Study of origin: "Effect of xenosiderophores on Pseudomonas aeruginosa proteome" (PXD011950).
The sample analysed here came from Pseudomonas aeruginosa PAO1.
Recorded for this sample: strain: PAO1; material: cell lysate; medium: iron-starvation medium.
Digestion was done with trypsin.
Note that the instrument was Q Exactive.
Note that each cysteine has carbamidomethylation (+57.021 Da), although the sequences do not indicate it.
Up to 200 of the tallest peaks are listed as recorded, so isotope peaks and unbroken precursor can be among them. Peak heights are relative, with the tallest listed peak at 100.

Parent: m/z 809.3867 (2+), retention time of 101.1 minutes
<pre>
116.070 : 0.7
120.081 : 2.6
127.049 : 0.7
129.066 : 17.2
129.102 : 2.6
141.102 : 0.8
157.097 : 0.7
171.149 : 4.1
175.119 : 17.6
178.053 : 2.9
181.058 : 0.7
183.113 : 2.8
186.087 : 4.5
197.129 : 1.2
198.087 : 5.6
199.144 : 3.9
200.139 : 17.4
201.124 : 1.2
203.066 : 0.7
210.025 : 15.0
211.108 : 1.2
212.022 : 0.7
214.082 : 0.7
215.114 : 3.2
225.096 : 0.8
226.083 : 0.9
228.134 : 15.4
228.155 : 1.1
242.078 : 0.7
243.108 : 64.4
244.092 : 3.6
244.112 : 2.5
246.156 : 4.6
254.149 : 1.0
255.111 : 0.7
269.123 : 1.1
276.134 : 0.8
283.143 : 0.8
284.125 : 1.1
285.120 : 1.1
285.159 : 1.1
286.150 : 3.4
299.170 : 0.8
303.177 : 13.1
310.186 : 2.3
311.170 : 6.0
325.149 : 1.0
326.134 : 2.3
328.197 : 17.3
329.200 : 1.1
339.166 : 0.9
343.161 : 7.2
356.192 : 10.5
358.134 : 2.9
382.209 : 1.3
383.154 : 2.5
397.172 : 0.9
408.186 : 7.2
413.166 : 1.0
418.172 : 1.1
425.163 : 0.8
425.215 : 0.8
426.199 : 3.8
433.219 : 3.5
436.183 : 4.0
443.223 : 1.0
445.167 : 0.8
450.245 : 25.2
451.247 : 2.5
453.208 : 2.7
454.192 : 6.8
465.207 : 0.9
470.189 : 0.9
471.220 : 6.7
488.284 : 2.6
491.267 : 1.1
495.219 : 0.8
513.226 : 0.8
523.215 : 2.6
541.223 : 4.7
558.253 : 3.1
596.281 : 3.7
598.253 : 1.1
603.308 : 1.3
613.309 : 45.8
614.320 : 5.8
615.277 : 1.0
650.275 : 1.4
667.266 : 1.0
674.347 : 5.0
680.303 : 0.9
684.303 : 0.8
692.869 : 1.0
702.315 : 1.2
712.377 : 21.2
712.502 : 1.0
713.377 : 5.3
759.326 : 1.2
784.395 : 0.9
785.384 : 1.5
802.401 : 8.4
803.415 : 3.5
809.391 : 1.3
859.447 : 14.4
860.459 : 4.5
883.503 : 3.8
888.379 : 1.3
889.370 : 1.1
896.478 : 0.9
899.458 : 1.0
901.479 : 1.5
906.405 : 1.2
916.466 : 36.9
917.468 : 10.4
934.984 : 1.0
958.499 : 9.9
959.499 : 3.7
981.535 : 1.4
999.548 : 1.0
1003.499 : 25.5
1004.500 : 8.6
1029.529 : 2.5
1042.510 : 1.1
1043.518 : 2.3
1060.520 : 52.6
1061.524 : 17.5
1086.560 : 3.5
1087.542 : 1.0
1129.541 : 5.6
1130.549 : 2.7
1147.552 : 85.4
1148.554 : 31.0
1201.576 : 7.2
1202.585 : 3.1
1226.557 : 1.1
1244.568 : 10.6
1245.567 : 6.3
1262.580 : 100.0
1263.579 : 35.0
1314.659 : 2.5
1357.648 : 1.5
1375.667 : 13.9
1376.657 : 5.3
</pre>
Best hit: GANLDSGSGFVYFQR
Estimated confidence: confident, 99%
Mass error: +0.3 ppm; Explained intensity: 80%; Protein match: Acyl-homoserine lactone acylase PvdQ (pvdQ, Q9I194); Residues: 577-591; Organism: Pseudomonas aeruginosa; Order taken from the database: G1-A2
Peak annotations:
ion	m/z
Imm-F	120.081
b2	129.066
y1	175.119
AN internal	186.087
NL-CO internal	200.139
DS internal	203.066
a3	215.114
b3-H2O	225.096
b3-NH3	226.083
NL internal	228.134
b3	243.108
b3 iso1	244.112
FQ internal	276.134
y2-NH3	286.150
ANL internal	299.170
y2	303.177
a4	328.197
a4 iso1	329.200
b4-NH3	339.166
NLD internal	343.161
b4	356.192
y3-NH3	433.219
a5	443.223
y3	450.245
y3 iso1	451.247
b5-H2O	453.208
b5-NH3	454.192
b5	471.220
b6-NH3	541.223
b6	558.253
y4-NH3	596.281
y4	613.309
b7	615.277
y5	712.377
y5 iso1	713.377
b9	759.326
p++	809.391
y6	859.447
b10-H2O	888.379
b10-NH3	889.370
y7	916.466
y7 iso1	917.468
y8	1003.499
y8 iso1	1004.500
y9-H2O	1042.510
y9	1060.520
y9 iso1	1061.524
y10-H2O	1129.541
y10-H2O iso1	1130.549
y10	1147.552
y10 iso1	1148.554
y11-H2O	1244.568
y11-H2O iso1	1245.567
y11	1262.580
y11 iso1	1263.579
y12-H2O	1357.648
y12	1375.667
Likely co-fragmented peptide: VVINKENTTIIDGAGVQADIEAR/3 at m/z 809.43, with b2 199.144, y2 246.156, y4 488.284, y5 603.308, y6 674.347, y7 802.401, y8 901.479, y9 958.499, b9 999.548, y10 1029.529, y11 1086.560, y12 1201.576, y13 1314.659